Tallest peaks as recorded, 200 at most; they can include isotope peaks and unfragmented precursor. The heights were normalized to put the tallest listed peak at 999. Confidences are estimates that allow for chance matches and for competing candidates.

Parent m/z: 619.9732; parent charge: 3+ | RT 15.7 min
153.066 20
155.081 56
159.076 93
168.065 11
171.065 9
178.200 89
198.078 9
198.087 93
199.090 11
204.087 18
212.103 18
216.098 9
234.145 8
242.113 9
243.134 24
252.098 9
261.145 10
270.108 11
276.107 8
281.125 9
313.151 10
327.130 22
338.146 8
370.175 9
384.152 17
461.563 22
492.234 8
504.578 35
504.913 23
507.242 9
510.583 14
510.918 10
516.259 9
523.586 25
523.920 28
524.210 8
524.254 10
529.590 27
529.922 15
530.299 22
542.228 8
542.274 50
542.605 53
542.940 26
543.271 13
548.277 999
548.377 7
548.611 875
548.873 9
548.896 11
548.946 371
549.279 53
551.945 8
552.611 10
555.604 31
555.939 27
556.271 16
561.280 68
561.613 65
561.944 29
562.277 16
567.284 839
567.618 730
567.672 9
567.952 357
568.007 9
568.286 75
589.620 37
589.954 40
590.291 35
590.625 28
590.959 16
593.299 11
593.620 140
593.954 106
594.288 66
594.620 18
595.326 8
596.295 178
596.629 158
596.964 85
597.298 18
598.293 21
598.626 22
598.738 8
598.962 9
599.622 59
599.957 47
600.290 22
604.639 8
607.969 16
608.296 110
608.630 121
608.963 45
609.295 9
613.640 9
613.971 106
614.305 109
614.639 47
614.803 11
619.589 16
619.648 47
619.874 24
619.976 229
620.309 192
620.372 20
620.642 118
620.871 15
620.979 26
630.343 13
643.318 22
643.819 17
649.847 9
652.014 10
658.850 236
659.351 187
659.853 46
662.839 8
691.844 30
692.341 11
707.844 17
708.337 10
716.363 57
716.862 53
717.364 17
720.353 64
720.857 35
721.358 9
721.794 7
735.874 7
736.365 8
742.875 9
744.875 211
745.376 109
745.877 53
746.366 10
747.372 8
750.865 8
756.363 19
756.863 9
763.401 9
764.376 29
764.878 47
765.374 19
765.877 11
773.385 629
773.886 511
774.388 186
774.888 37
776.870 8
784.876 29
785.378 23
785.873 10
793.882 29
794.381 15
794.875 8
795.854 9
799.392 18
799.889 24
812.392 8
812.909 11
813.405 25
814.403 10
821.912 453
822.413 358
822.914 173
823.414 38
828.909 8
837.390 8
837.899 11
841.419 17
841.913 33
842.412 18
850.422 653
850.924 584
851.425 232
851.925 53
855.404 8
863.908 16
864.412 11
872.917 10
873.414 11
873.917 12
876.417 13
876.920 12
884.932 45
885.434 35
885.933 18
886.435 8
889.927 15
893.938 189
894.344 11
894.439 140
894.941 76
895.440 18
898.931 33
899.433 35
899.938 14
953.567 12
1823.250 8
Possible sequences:
- ASGPGGDGAERTARKADEL | 99%
Elemental formula: C74H124N26O30 | Theoretical neutral mass: 1856.8977 Da | Mass error: +0.1 ppm | Share of listed intensity explained: 81% | Backbone bonds with an ion: 11 of 18 | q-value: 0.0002 | Protein: Uncharacterized protein (LOC112281944, A9RJU4) | Residues: 86-104 | Protein's organism: Physcomitrium patens | Precursor neutral mass: 1856.898 Da | Residues whose order the peaks leave open: A9-E10, R11-D17
Peak assignments:
mz,ion
155.081,int GP
159.076,b2
198.087,b3-H2O
199.090,b3-H2O M+1
212.103,int GPG
216.098,b3
242.113,int SGP
243.134,y2-H2O
261.145,y2
313.151,b4
327.130,int PGGD
370.175,b5
384.152,int PGGDG
524.210,b7-H2O
530.299,y9^2+
548.277,y16^3+
548.611,y16^3+ M+1
548.946,y16^3+ M+2
549.279,y16^3+ M+3
567.284,y17^3+
567.618,y17^3+ M+1
567.952,y17^3+ M+2
568.286,y17^3+ M+3
596.295,y18^3+
596.629,y18^3+ M+1
596.964,y18^3+ M+2
597.298,y18^3+ M+3
613.971,precursor-H2O^3+
614.305,precursor-H2O^3+ M+1
614.639,precursor-H2O^3+ M+2
619.976,precursor^3+
620.309,precursor^3+ M+1
620.642,precursor^3+ M+2
620.979,precursor^3+ M+3
630.343,y11^2+
649.847,y12-H2O^2+
658.850,y12^2+
659.351,y12^2+ M+1
659.853,y12^2+ M+2
707.844,y13-NH3^2+
716.363,y13^2+
716.862,y13^2+ M+1
717.364,y13^2+ M+2
735.874,y14-H2O^2+
736.365,y14-NH3^2+
744.875,y14^2+
745.376,y14^2+ M+1
745.877,y14^2+ M+2
764.376,y15-H2O^2+
764.878,y15-NH3^2+
765.374,y15-NH3^2+ M+1
765.877,y15-NH3^2+ M+2
773.385,y15^2+
773.886,y15^2+ M+1
774.388,y15^2+ M+2
774.888,y15^2+ M+3
799.392,b17^2+
799.889,b17^2+ M+1
812.909,y16-H2O^2+
813.405,y16-NH3^2+
821.912,y16^2+
822.413,y16^2+ M+1
822.914,y16^2+ M+2
823.414,y16^2+ M+3
841.419,y17-H2O^2+
841.913,y17-NH3^2+
842.412,y17-NH3^2+ M+1
850.422,y17^2+
850.924,y17^2+ M+1
851.425,y17^2+ M+2
851.925,y17^2+ M+3
855.404,b18-NH3^2+
863.908,b18^2+
864.412,b18^2+ M+1
884.932,y18-H2O^2+
885.434,y18-H2O^2+ M+1
885.933,y18-H2O^2+ M+2
886.435,y18-H2O^2+ M+3
893.938,y18^2+
894.439,y18^2+ M+1
894.941,y18^2+ M+2
895.440,y18^2+ M+3

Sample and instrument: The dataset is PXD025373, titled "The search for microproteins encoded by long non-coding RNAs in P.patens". Sampled organism(s): Physcomitrium patens. Sample details: material: gametophore; extract: endogenous peptides. Was there a digestion step? No, the peptides were measured without protease treatment. Instrument: Q Exactive HF; fragmentation: HCD.